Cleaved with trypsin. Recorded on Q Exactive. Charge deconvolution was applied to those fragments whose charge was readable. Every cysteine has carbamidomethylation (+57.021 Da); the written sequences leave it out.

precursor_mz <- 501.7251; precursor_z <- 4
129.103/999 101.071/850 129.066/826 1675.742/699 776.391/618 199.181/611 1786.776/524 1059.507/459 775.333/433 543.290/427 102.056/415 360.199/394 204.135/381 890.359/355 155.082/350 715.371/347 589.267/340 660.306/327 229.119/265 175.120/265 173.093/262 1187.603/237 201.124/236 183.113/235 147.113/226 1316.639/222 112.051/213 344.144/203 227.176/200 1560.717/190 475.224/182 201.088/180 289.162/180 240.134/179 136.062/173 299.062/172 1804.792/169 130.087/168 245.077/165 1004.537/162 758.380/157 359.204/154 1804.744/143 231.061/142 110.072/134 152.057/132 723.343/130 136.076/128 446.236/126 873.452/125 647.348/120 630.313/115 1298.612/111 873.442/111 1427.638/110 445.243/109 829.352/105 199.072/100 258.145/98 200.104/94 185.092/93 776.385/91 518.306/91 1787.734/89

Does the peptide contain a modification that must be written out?
No.

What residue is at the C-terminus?
K, that is, lysine.

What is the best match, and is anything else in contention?
  AGAEDDEEKGEGTPREEGK (99%)

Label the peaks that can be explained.
101.071 a2, 102.056 imm E, 129.066 b2, 129.103 y1-H2O, 130.087 y1-NH3, 147.113 y1, 200.104 b3, 204.135 y2, 715.371 y6, 723.343 y13²⁺, 873.442 y8, 1059.507 y10, 1187.603 y11, 1316.639 y12, 1560.717 y14, 1675.742 y15, 1786.776 y16-H2O, 1804.792 y16

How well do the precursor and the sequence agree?
m/z calculated: 501.7252. Resulting error: -0.1 ppm.

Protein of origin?
Zinc finger CCCH domain-containing protein 18 (ZC3H18, Q86VM9), residues 150 to 168.